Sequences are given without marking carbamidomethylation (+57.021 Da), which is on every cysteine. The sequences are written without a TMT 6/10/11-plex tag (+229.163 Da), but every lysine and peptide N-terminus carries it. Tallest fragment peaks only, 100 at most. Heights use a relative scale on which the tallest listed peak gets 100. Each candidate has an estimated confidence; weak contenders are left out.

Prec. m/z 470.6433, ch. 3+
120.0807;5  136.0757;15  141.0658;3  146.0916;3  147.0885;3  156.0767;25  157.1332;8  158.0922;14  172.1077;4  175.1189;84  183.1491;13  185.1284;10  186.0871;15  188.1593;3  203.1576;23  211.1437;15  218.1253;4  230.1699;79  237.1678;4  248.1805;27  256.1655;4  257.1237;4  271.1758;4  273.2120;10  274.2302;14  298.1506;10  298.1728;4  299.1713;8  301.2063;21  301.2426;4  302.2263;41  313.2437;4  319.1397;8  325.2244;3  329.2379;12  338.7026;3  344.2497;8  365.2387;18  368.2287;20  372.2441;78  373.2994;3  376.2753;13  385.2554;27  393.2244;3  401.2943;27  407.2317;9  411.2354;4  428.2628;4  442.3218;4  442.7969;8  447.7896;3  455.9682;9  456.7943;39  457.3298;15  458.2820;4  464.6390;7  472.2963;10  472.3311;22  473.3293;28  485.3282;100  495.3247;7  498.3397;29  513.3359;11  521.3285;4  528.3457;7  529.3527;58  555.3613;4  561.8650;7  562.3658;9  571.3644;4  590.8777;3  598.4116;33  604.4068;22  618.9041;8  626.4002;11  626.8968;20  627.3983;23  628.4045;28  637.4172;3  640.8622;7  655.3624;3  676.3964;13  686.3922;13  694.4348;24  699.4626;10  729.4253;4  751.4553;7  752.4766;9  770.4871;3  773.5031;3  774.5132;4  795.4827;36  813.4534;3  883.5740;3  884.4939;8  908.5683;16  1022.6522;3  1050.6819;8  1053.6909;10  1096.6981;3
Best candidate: AALLTGRLPIR
Certainty: very high
Runners-up: none
Modifications: only the fixed ones
Chemical formula: C61[13C]4H117N18[15N]O15
Monoisotopic mass: 1408.9081 Da
Error: -0.0 ppm
Explained intensity: 50%
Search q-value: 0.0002
Organism: Homo sapiens
Assigned peaks: {"157.1332": "internal AL-CO", "158.0922": "y1-NH3+", "175.1189": "y1+", "183.1491": "internal LP-CO", "185.1284": "internal AL", "211.1437": "internal LP", "230.1699": "tag ion", "271.1758": "y2-NH3+", "273.2120": "a1+", "301.2063": "b1+", "344.2497": "a2+", "368.2287": "y3-NH3+", "372.2441": "b2+", "385.2554": "y3+", "428.2628": "internal LTGR", "447.7896": "b7-H2O++", "456.7943": "b7++", "457.3298": "a3+", "464.6390": "parent-H2O+++", "485.3282": "b3+", "498.3397": "y4+", "513.3359": "b8++", "555.3613": "y10++", "561.8650": "b9++", "598.4116": "b4+", "637.4172": "y5-NH3+", "694.4348": "y6-NH3+", "699.4626": "b5+", "795.4827": "y7-NH3+", "908.5683": "y8-NH3+"}

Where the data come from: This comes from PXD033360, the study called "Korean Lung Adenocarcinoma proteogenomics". The material is from Homo sapiens. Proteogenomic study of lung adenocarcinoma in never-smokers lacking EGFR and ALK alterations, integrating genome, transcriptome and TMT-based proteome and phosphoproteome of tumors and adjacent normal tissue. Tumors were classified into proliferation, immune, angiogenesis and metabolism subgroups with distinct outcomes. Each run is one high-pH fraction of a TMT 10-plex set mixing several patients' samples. The sample: material: lung tissue; clinical group: never-smoker lung adenocarcinoma without EGFR or ALK alteration; extract: tryptic peptides, high-pH reversed-phase fraction, global proteome; fraction: 3. Digestion was done with trypsin. The peptide ions were fragmented by HCD; the mass spectrometer was Q Exactive.